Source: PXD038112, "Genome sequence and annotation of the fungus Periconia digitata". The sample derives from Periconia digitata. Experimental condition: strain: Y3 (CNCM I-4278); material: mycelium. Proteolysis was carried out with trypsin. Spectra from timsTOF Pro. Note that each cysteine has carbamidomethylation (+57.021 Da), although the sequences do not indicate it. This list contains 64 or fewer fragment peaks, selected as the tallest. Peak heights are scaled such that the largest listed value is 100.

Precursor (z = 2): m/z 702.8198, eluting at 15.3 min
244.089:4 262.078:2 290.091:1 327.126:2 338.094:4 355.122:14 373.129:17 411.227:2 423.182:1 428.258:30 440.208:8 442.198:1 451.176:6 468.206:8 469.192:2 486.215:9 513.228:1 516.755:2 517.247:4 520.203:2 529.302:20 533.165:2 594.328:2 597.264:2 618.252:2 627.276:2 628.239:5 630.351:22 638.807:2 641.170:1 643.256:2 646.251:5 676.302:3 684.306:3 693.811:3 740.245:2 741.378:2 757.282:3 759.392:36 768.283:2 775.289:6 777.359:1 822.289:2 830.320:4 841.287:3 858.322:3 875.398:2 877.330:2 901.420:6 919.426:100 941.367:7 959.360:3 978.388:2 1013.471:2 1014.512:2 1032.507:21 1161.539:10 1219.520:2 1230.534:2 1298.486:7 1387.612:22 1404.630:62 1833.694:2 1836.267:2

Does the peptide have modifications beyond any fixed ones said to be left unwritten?
None.

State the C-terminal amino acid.
R, arginine.

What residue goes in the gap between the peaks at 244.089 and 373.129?
Peak-to-peak difference 129.040; matches glutamate (E), residue mass 129.043.

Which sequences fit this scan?
ENEICETTPGVR (confidence 99%)

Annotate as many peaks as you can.
244.089 is b(2), 355.122 is b(3)-H2O, 373.129 is b(3), 411.227 is y(4)-NH3, 428.258 is y(4), 468.206 is b(4)-H2O, 469.192 is b(4)-NH3, 486.215 is b(4), 516.755 is y(9)^2+, 529.302 is y(5), 618.252 is a(5), 628.239 is b(5)-H2O, 630.351 is y(6), 646.251 is b(5), 693.811 is precursor-H2O^2+, 741.378 is y(7)-H2O, 757.282 is b(6)-H2O, 759.392 is y(7), 775.289 is b(6), 858.322 is b(7)-H2O, 901.420 is y(8)-H2O, 919.426 is y(8), 959.360 is b(8)-H2O, 1014.512 is y(9)-H2O, 1032.507 is y(9), 1161.539 is y(10), 1230.534 is b(11), 1404.630 is precursor

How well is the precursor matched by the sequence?
m/z (calc) = 702.8248; error = -7.1 ppm.